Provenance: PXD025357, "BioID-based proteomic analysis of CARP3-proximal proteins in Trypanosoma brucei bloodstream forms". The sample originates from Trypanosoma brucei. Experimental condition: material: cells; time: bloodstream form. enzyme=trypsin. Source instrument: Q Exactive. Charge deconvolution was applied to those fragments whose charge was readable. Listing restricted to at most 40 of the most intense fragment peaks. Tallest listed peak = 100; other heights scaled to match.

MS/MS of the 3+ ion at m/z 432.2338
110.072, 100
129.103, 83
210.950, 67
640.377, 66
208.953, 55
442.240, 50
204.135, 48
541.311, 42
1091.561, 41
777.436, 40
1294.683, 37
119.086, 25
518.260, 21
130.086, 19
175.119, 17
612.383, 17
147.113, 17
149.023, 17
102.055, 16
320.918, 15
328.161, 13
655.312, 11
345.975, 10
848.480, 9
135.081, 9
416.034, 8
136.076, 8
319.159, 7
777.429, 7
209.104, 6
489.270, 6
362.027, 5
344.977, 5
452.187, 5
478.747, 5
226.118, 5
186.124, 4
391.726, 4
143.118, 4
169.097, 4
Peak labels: imm H = 110.072 | y1-H2O = 129.103 | y1-NH3 = 130.086 | y1 = 147.113 | y2-H2O = 186.124 | y2 = 204.135 | int HA = 209.104 | y3 = 319.159 | y6²⁺ = 328.161 | b4 = 442.240 | int HAQD = 452.187 | y5 = 518.260 | b5 = 541.311 | a6 = 612.383 | b6 = 640.377 | y6 = 655.312 | b7 = 777.436 | b8 = 848.480 | b10 = 1091.561 | prec = 1294.683
Best match: IRGDVVHAQDGK (0.99)
Modifications: none; Monoisotopic mass: 1293.6789 Da; Matched intensity: 69%; Bonds covered: 8 of 11; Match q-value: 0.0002; Protein: Uncharacterized protein (Tb03.30P12.360, Q57ZD7); Species: Trypanosoma brucei; Observed mass: 1293.680 Da; Order taken from the database: I1-D4